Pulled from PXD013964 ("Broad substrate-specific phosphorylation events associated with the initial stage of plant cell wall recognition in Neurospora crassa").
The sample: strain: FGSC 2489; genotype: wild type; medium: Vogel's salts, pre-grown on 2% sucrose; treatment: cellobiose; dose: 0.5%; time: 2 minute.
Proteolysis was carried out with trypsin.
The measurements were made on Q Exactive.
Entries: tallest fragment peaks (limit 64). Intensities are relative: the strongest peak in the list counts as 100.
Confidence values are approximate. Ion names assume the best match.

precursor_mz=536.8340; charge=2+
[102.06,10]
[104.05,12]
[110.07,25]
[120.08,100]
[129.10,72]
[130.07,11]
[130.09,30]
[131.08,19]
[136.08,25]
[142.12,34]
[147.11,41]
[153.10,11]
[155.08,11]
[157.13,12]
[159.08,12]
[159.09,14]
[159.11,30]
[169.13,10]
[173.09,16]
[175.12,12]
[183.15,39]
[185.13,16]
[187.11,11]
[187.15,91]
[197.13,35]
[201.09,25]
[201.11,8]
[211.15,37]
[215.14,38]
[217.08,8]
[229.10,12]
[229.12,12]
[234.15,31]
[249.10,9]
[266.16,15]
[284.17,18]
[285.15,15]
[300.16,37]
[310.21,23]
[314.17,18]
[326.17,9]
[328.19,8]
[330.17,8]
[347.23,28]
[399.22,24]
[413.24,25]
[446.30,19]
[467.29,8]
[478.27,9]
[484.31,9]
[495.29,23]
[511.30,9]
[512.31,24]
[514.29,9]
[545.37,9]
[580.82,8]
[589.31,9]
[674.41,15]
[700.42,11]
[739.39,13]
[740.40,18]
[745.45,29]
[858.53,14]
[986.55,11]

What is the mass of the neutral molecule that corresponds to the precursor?
1071.653 Da. Working: subtract the proton mass 1.00728 from the m/z, then multiply by 2.

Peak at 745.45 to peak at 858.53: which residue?
Gap 113.08: leucine or isoleucine (L/I), residue mass 113.08.

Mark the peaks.
a2	187.15
y1-H2O	129.10
y1	147.11
b2	215.14
internal AEV	300.16
b2-H2O	197.13
y2	234.15
y1-NH3	130.09
y7	745.45
y3	347.23
internal LAEV	413.24
internal AEVV	399.22
b3-H2O	310.21
y4	446.30
internal LAE	314.17
y6	674.41
y8	858.53
immonium E	102.06
y5	545.37

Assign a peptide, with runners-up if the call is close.
- ITLAEVVISK | secure, 99%

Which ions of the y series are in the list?
y1, y2, y3, y4, y5, y6, y7 and y8.

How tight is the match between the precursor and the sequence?
Against the calculated m/z of 536.8343, the error is -0.5 ppm.

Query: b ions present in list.
b2.

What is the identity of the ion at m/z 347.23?
What appears at m/z 347.23 is y3, namely the last 3 residues (ISK), charge 1+.